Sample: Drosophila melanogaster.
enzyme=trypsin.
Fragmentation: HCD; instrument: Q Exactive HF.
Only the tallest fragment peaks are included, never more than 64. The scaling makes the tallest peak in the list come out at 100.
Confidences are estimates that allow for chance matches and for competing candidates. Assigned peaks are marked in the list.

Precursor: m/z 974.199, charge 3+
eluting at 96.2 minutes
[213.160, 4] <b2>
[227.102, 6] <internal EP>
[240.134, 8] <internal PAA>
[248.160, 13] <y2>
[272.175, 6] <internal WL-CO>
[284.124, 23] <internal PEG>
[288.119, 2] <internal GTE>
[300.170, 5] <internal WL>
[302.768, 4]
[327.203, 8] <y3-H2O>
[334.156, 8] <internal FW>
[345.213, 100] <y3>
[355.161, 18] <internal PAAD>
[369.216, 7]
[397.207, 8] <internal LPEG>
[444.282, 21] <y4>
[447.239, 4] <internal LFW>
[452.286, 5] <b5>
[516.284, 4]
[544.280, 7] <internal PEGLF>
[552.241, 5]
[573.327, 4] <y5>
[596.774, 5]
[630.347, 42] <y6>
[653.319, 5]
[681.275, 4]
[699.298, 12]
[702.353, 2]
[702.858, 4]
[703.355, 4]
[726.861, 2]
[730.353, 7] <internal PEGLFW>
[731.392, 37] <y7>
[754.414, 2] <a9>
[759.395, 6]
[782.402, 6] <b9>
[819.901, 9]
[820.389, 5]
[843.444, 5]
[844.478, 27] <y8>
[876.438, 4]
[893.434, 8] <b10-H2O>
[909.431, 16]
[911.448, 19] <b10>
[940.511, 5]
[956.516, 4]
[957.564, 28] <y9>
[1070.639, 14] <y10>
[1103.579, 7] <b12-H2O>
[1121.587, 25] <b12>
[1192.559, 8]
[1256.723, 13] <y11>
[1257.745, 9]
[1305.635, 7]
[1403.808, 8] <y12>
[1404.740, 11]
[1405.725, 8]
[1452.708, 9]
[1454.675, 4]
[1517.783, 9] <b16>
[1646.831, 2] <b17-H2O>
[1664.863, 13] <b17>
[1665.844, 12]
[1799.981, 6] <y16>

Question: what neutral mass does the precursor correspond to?
The expression (m/z − 1.00728) × 3 evaluates to 2919.575 Da.

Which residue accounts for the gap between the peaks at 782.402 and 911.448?
A difference of 129.046 is observed; it matches glutamate (E), residue mass 129.043.

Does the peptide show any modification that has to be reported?
No, none to report.

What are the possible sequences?
#1 VLPAADGGTEPLPEGLFWLLLTGEVPTK, probability 0.99

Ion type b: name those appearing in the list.
b2, b5, b9, b10, b12, b16 and b17.

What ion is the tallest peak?
m/z 345.213 is due to y3, that is, the last 3 residues (PTK), charge 1+.